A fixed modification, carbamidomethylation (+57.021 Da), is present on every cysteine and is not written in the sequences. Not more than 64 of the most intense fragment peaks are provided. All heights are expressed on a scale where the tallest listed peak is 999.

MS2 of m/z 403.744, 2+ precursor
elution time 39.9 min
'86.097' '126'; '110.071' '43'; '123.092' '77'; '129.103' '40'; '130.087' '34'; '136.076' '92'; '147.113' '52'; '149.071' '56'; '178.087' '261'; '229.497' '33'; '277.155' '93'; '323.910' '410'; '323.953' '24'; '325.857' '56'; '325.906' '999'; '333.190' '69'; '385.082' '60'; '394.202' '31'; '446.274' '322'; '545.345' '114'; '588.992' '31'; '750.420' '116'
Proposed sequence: GKFLVDK [0.95]
Molecular formula: C38H63N9O10
Theoretical neutral mass: 805.4698 Da
Intensity explained: 24%
Backbone bonds with an ion: 4 of 6
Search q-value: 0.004
Neutral mass: 805.473 Da
Marked peaks: 446.27 b_4+ | 86.10 Imm-L/I | 545.35 b_5+ | 333.19 b_3+ | 147.11 y_1+ | 129.10 y_1-H2O+ | 130.09 y_1-NH3+

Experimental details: Sample details: organism: Plasmodium falciparum; strain: NF54; extract: streptavidin pull-down of biotinylated proteins; method: nanoLC-MS/MS Orbitrap Exploris 480 DDA positive mode. Protein digestion was performed with trypsin. Frag. method: HCD.